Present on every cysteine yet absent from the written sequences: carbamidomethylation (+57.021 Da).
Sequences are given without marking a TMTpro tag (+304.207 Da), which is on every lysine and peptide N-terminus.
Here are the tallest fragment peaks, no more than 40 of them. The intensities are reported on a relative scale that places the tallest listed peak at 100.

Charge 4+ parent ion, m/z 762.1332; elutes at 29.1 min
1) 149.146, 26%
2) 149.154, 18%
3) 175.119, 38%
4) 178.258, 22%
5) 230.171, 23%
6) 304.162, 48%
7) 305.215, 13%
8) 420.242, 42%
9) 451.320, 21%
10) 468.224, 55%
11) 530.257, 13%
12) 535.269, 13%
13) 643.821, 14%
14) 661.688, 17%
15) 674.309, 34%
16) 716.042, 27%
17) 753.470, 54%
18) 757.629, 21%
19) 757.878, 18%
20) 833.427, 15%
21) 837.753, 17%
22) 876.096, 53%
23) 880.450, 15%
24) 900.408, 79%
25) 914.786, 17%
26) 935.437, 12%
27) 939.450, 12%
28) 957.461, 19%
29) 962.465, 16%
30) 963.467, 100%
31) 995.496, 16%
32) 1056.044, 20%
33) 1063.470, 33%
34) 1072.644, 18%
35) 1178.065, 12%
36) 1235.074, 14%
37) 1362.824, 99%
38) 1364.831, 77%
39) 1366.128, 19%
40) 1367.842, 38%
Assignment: DDREDITHTYKYPEGSPEER (almost certain, 99%)
Modified residues: only the fixed ones | Elemental formula: C119[13C]14H203N31[15N]4O46 | Calculated monoisotopic mass: 3044.4973 Da | Explained intensity: 49% | From protein: Protein-glutamine gamma-glutamyltransferase 2 (Tgm2, P21981) | Position in protein: 434-453 | Protein's organism: Mus musculus | Observed mass: 3044.504 Da | Order not fixed by the main ion series: R3-D5, I6-H8, T9-K11, P13-E14, G15-S16, P17-E18
Annotation: [(175.119, "y(1)"), (304.162, "y(2)"), (305.215, "whole tag"), (420.242, "b(1)"), (468.224, "b(5)^2"), (530.257, "y(4)"), (535.269, "b(2)"), (643.821, "b(8)^2"), (661.688, "b(11)^3"), (674.309, "y(6)"), (716.042, "b(12)^3"), (757.629, "precursor-H2O^4"), (757.878, "precursor-NH3^4"), (837.753, "y(18)^3"), (876.096, "y(19)^3"), (880.450, "y(12)^2"), (900.408, "y(8)"), (914.786, "b(18)^3"), (935.437, "b(5)"), (1056.044, "y(15)^2"), (1063.470, "y(9)")]

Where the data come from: Source organism: Mus musculus. Sample details: material: heart. Digestion was done with trypsin. Fragment spectra were generated by HCD and measured on Orbitrap Fusion Lumos.